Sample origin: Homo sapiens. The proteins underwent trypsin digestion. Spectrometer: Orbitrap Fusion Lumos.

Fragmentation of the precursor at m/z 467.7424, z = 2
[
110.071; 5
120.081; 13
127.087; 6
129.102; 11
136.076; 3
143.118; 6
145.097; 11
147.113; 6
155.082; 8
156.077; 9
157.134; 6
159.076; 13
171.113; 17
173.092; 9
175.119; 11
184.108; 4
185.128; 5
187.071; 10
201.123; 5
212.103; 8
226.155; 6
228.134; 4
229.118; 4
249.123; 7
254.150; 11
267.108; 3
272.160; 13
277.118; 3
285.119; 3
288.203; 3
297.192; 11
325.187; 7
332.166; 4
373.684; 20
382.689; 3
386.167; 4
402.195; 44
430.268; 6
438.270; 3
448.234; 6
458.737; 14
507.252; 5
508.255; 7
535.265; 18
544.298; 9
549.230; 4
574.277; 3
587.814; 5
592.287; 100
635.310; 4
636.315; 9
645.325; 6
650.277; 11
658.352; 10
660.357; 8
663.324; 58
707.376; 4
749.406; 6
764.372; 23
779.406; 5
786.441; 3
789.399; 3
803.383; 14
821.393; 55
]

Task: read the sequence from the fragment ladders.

Precursor at m/z 467.7424 and 2+, hence neutral mass 933.470 Da.

y ladder as read from the C-terminus, with water plus a proton (19.018) as the base:
y1 175.119: +156.101 = R
y2 288.203: +113.084 = L/I
y3 448.234: +160.031 = C(+57.02)
y4 535.265: +87.031 = S
y5 592.287: +57.022 = G
y6 663.324: +71.037 = A
y7 764.372: +101.048 = T
y8 821.393: +57.021 = G
How far from the last y ion to MH+? 113.08 = L/I

We read the b series from the N-terminus, starting from a proton (1.007):
b2 171.113: +170.106 = a gap that fits A + V, or G + L/I (order open)
b3 272.160: +101.047 = T

Spectrum assigned to LGTAGSC[+57.0215]LR (calc. 933.470 Da). These steps cannot tell L from I.

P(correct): 99%
Peaks accounted for:
- 592.287: y5
- 663.324: y6
- 821.393: y8
- 402.195: y8-H2O^2+
- 764.372: y7
- 373.684: y7-H2O^2+
- 535.265: y4
- 171.113: b2
- 458.737: precursor-H2O^2+
- 803.383: y8-H2O
- 159.076: internal GT
- 272.160: b3
- 175.119: y1
- 145.097: internal TA-CO
- 254.150: b3-H2O
- 173.092: internal TA
- 155.082: internal TA-H2O
- 325.187: b4-H2O
- 448.234: y3
- 143.118: a2
- 332.166: y6^2+
- 382.689: y7^2+
- 574.277: y5-H2O
- 288.203: y2